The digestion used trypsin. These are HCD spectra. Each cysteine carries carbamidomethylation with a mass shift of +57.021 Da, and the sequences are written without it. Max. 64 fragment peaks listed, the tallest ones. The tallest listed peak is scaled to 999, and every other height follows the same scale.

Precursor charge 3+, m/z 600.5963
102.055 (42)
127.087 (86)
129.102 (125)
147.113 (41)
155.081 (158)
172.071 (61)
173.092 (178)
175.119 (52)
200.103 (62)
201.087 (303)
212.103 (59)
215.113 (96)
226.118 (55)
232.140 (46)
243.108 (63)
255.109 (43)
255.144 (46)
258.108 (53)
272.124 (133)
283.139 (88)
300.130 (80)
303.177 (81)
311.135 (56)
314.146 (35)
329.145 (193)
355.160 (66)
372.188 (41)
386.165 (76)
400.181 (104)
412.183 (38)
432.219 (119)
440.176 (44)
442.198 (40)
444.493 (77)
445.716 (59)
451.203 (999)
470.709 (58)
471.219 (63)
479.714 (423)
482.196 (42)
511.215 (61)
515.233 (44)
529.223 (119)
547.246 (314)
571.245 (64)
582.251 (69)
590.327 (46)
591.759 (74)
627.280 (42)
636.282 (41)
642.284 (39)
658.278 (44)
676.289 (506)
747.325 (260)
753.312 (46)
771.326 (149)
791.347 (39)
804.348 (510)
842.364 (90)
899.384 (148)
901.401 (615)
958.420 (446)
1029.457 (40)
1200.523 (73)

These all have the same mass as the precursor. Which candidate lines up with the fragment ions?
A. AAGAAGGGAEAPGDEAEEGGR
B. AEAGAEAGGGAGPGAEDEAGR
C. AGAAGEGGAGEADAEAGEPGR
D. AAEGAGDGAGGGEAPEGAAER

Best fit: B
The b and y ions that match come to 5 for A, 24 for B, 8 for C and 4 for D.

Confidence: 99%
Labelled peaks: 102.055 = imm(E), 127.087 = internal GP-CO, 155.081 = internal GP, 172.071 = internal GGG, 173.092 = a2, 175.119 = y1, 200.103 = internal AGA, 201.087 = b2, 212.103 = internal GPG, 215.113 = y2-NH3, 226.118 = internal AGP, 232.140 = y2, 243.108 = internal AGGG, 258.108 = internal EAG, 272.124 = b3, 283.139 = internal GAGP, 303.177 = y3, 311.135 = b4-H2O, 329.145 = b4, 355.160 = internal PGAE, 372.188 = a5, 400.181 = b5, 432.219 = y4, 442.198 = y9-H2O(2+), 451.203 = y9(2+), 470.709 = y10-H2O(2+), 479.714 = y10(2+), 511.215 = b6-H2O, 515.233 = y11(2+), 529.223 = b6, 547.246 = y5, 582.251 = b7-H2O, 591.759 = y14-H2O(2+), 627.280 = y15-H2O(2+), 636.282 = y15(2+), 658.278 = y6-H2O, 676.289 = y6, 747.325 = y7, 753.312 = b10-H2O, 771.326 = b10, 791.347 = y19-H2O(2+), 804.348 = y8, 842.364 = b11, 899.384 = b12, 901.401 = y9, 958.420 = y10, 1029.457 = y11, 1200.523 = y14